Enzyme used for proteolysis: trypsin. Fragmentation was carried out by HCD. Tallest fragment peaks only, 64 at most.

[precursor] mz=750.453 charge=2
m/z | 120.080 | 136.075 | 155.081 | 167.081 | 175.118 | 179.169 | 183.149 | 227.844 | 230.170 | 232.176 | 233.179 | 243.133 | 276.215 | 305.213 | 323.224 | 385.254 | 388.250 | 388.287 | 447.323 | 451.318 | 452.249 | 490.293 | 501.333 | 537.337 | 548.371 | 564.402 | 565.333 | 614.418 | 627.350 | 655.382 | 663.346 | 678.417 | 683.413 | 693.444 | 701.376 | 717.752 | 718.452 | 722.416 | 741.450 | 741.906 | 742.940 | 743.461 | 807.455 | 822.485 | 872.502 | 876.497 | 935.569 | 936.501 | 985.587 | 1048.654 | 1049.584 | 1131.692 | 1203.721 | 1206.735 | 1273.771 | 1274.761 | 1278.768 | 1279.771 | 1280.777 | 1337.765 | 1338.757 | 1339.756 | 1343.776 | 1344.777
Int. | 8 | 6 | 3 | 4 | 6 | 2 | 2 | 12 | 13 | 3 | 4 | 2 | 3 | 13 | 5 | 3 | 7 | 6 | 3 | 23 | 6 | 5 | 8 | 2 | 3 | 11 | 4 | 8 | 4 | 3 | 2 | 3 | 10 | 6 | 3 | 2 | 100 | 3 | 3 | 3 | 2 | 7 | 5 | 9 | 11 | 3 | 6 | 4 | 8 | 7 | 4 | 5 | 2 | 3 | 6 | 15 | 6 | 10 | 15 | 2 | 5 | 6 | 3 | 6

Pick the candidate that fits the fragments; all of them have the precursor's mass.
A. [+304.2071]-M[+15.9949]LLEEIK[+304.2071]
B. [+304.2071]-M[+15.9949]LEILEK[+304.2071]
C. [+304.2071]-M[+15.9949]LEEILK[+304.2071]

Selected: A, [+304.2071]-M[+15.9949]LLEEIK[+304.2071].

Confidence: firm
Peaks accounted for: y1 at 451.318, y2 at 564.402, y3 at 693.444, y4 at 822.485, y5 at 935.569, y6 at 1048.654, b1 at 452.249, b2 at 565.333, b3 at 678.417, b4 at 807.455, b5 at 936.501, b6 at 1049.584, b2-CH4SO at 501.333, b3-CH4SO at 614.418, b4-CH4SO at 743.461, b5-CH4SO at 872.502, b6-CH4SO at 985.587, a2 at 537.337, precursor-CH4SO++ at 718.452, precursor-H2O++ at 741.450, whole tag at 305.213